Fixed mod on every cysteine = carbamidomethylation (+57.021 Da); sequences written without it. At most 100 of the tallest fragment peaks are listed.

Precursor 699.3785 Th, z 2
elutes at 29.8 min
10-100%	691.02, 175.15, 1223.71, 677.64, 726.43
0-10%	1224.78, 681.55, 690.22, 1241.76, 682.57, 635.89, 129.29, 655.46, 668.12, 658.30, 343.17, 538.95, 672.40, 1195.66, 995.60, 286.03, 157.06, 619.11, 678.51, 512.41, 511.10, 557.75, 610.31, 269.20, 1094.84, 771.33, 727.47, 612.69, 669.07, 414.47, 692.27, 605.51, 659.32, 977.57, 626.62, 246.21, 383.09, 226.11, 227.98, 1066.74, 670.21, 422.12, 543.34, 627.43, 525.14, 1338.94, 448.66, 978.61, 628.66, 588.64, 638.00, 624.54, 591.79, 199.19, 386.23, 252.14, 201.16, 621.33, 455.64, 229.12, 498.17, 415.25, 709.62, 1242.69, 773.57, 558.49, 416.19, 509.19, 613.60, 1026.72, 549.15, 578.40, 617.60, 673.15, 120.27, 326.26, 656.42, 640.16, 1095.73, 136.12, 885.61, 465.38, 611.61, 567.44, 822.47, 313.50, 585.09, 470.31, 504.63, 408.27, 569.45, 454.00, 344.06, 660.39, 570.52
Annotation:
| m/z | ion |
|---|---|
| 175.15 | y1 |
| 269.20 | b2-NH3 |
| 610.31 | b5-NH3 |
| 672.40 | y6 |
| 690.22 | precursor-H2O++ |
| 726.43 | b6 |
| 727.47 | b6 isotope |
| 885.61 | y8 |
| 977.57 | b9-H2O |
| 995.60 | b9 |
| 1223.71 | b11 |
| 1224.78 | b11 isotope |
| 1241.76 | y11 |
| 1242.69 | y11 isotope |
Leading candidate: RENLNVPATVER (prob. 99%)
Calculated monoisotopic mass: 1396.7423 Da
Matched intensity: 22%
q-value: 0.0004
Protein: Large ribosomal subunit protein uL2 (rplB, A9W4Q4)
Organism: Methylorubrum extorquens
Order not fixed by the main ion series: E2-L4, N5-V6, P7-T9, V10-E11

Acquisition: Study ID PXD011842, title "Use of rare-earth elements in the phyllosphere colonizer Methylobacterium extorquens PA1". Organism of origin: Methylorubrum extorquens PA1. Conditions of this sample: strain: PA1; material: bacterial cells. Digested with trypsin. Setup: Orbitrap Fusion, HCD. Fragment m/z values are accurate only to about 0.5.